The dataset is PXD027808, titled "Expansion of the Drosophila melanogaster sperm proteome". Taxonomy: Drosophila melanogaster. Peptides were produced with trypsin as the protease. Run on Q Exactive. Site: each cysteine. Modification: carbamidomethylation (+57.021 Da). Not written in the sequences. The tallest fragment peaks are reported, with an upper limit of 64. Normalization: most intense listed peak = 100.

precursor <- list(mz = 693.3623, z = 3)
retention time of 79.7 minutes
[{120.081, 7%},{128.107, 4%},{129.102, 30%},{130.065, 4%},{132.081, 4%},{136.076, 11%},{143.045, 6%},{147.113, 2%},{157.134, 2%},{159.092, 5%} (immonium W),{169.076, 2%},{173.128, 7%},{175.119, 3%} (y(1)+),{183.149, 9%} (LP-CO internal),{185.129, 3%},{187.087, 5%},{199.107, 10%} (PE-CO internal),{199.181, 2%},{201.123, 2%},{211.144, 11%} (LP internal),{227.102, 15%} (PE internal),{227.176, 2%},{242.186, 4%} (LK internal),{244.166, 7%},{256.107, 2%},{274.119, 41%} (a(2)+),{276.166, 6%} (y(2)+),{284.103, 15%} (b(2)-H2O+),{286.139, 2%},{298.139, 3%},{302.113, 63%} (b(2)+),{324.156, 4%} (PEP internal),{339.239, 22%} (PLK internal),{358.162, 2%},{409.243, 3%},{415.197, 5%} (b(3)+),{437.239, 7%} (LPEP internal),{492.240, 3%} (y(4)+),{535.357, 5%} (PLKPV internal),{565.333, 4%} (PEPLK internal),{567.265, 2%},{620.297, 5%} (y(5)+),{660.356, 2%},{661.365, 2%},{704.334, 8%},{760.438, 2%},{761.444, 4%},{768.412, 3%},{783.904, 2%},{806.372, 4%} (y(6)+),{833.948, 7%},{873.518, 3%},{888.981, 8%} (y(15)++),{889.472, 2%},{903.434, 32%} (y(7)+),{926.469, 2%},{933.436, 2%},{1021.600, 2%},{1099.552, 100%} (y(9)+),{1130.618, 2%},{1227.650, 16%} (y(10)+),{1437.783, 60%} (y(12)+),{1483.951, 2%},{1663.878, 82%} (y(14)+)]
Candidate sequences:
#1 DWLPEPLKPVPWQSETR | 99%
Precursor mass error: +0.9 ppm
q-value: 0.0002
Protein match: Glutactin (Glt, P33438)
Location: 37-53
Residues whose order the peaks leave open: D1-W2, P4-E5, P6-L7, P9-V10, S14-E15